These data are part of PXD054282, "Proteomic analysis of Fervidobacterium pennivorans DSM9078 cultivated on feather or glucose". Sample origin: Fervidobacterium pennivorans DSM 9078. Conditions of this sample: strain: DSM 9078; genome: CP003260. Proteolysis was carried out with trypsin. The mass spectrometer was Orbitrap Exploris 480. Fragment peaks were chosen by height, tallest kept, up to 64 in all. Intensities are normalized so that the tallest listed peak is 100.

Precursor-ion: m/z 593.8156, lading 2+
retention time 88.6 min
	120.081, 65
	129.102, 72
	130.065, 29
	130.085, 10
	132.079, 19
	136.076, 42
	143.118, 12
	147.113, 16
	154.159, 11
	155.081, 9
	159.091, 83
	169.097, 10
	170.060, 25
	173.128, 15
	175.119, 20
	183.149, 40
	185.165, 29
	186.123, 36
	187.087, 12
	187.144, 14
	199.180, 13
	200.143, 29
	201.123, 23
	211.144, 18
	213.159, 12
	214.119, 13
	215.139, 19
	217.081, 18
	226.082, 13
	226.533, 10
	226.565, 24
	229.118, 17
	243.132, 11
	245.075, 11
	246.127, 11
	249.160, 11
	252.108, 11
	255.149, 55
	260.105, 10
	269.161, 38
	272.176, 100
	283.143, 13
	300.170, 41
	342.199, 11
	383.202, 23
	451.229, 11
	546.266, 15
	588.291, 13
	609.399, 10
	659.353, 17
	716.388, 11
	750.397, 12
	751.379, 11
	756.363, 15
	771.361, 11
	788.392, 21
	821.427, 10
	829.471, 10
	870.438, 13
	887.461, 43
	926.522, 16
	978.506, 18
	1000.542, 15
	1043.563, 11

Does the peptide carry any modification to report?
Nope.

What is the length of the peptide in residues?
Residues: 9.

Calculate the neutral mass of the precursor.
The value is 1185.617 Da, the product of (m/z − 1.00728) and 2.

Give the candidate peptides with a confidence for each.
WLVELYNHI
Probability correct: 99%
Not ruled out: -

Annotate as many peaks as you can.
136.08 imm. Y; 159.09 imm. W; 269.16 y2; 272.18 a2; 300.17 b2; 342.20 int(LVE); 383.20 y3; 546.27 y4; 659.35 y5; 771.36 y6-NH3; 788.39 y6; 870.44 y7-NH3; 887.46 y7; 1000.54 y8

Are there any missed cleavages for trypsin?
Zero.

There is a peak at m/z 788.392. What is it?
The ion at m/z 788.392 is y6, corresponding to the last 6 residues (ELYNHI), charge 1+.